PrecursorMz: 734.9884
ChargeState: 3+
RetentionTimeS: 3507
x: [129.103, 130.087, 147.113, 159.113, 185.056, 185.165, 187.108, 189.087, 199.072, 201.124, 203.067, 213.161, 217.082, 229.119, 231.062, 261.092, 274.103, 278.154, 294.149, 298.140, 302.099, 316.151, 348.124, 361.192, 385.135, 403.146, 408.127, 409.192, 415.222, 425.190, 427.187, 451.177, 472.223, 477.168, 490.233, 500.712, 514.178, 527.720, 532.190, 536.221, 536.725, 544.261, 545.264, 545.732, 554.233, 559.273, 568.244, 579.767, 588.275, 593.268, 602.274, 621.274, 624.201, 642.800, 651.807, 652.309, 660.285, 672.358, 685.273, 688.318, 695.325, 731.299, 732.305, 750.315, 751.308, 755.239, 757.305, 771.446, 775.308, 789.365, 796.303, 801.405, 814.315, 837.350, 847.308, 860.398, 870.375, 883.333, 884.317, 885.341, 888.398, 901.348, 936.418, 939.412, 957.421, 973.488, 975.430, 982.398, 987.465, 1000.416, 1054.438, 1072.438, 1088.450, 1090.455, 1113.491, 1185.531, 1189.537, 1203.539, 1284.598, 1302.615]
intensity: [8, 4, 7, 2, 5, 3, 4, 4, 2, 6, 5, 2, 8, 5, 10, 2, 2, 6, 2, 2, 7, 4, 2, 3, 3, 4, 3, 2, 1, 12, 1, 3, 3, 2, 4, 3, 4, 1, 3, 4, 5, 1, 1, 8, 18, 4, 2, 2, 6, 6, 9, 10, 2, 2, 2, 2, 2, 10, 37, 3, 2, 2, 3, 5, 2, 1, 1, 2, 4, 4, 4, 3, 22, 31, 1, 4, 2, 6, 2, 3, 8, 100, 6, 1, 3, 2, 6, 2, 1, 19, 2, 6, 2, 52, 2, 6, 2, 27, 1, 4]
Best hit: DDATEKDLSDLVSEMEMM[+15.9949]K
Confidence: 0.55
Other contenders: DDATEKDLSDLVSEMEM[+15.9949]MK, probability 0.45
The peaks do not settle the modification site.
Species: Homo sapiens
Fragment ions under the best match: 147.113 is y1 +K; 294.149 is y2 +M[+15.9949]; 425.190 is y3 +M; 554.233 is y4 +E; 685.273 is y5 +M; 814.315 is y6 +E; 901.348 is y7 +S; 451.177 is y7 2+; 1000.416 is y8 +V; 500.712 is y8 2+; 1113.491 is y9 +L; 231.062 is b2 +DD; 302.099 is b3 +A; 403.146 is b4 +T; 532.190 is b5 +E; 660.285 is b6 +K; 775.308 is b7 +D; 888.398 is b8 +L; 975.430 is b9 +S; 1090.455 is b10 +D; 545.732 is b10 2+; 1203.539 is b11 +L; 602.274 is b11 2+; 1302.615 is b12 +V; 651.807 is b12 2+; 695.325 is b13 2+ +S; 129.103 is y1-H2O; 130.087 is y1-NH3; 361.192 is y3-CH4SO; 490.233 is y4-CH4SO; 536.221 is y4-H2O; 621.274 is y5-CH4SO; 750.315 is y6-CH4SO; 796.303 is y6-H2O; 837.350 is y7-CH4SO; 883.333 is y7-H2O; 884.317 is y7-NH3; 936.418 is y8-CH4SO; 982.398 is y8-H2O; 385.135 is b4-H2O; 514.178 is b5-H2O; 757.305 is b7-H2O; 957.421 is b9-H2O; 1072.438 is b10-H2O; 536.725 is b10-H2O 2+; 1185.531 is b11-H2O; 593.268 is b11-H2O 2+; 1284.598 is b12-H2O; 642.800 is b12-H2O 2+; 203.067 is a2; 274.103 is a3; 860.398 is a8; 159.113 is internal VS-CO; 185.165 is internal LV-CO; 187.108 is internal VS; 189.087 is internal SE-CO; 199.072 is internal SE-H2O; 201.124 is internal LS; 213.161 is internal LV; 217.082 is internal SE; 229.119 is internal DL; 261.092 is internal EM; 298.140 is internal DLS-H2O; 316.151 is internal DLS; 348.124 is internal SEM; 408.127 is internal EMM[+15.9949]; 415.222 is internal SDLV; 477.168 is internal SEME; 652.309 is b12 2+ iso1

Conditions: The material is from Homo sapiens. The sample was digested using trypsin. The method of fragmentation was HCD.